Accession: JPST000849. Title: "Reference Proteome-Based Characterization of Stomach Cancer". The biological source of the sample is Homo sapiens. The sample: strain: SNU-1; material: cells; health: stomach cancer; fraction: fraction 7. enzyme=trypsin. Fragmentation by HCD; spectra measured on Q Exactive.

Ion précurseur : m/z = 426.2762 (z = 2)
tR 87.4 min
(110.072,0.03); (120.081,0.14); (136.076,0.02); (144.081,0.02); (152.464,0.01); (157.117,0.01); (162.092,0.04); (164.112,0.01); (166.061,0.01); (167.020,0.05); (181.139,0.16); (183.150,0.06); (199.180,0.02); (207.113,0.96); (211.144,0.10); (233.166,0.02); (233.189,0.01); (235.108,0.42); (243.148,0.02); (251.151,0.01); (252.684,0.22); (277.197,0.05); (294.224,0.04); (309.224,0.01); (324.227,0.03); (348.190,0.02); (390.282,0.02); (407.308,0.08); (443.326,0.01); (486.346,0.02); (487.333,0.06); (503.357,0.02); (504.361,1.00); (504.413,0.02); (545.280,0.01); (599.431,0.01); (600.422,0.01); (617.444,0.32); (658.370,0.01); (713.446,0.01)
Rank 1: SFLPLIR[+6.0201] - tentative / SFLPILR[+6.0201] - tentative / SFIPLLR[+6.0201] - speculative
Leucine and isoleucine cannot be told apart here.
Observed mass: 850.538 Da
Annotation (best match): 120.08 -> imm F, 164.11 -> y1-NH3, 181.14 -> y1, 183.15 -> int(LP-CO), 207.11 -> a2, 211.14 -> int(LP), 235.11 -> b2, 252.68 -> y4²⁺, 277.20 -> y2-NH3, 294.22 -> y2, 309.22 -> y5²⁺, 324.23 -> int(LPL), 348.19 -> b3, 390.28 -> y3-NH3, 407.31 -> y3, 486.35 -> y4-H2O, 487.33 -> y4-NH3, 504.36 -> y4, 600.42 -> y5-NH3, 617.44 -> y5